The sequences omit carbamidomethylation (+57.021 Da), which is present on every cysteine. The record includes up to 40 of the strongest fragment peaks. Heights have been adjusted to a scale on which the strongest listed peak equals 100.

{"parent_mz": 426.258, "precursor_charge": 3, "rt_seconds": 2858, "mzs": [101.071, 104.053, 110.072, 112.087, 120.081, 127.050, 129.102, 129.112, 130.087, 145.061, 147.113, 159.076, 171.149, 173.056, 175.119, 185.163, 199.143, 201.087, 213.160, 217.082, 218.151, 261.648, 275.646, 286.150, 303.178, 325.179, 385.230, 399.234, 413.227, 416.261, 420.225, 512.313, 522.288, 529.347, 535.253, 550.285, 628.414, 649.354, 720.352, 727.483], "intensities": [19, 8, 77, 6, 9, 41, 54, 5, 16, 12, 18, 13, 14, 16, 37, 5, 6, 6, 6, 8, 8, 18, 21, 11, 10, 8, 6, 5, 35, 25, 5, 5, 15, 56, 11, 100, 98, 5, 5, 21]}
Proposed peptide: RQQHVVLLQR, probability 99%
Calculated monoisotopic mass: 1275.7524 Da
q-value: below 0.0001
Species: Leishmania tarentolae
Neutral mass: 1275.752 Da
Order not fixed by the main ion series: R1-Q3
Matched peaks: 175.119: y1 | 303.178: y2 | 416.261: y3 | 529.347: y4 | 628.414: y5 | 727.483: y6 | 413.227: b3 | 550.285: b4 | 275.646: b4^2+ | 649.354: b5 | 325.179: b5^2+ | 286.150: y2-17 | 399.234: y3-17 | 129.112: a1 | 385.230: a3 | 522.288: a4 | 171.149: VV-28 internal | 185.163: VL-28 internal | 199.143: VV internal | 213.160: VL internal | 101.071: imm. Q | 110.072: imm. H | 112.087: imm. R-17

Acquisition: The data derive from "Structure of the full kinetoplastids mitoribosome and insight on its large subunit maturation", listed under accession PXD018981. Species listed for the study: Leishmania tarentolae and Trypanosoma cruzi cruzi. The proteins underwent trypsin digestion. Acquisition was done on Q Exactive.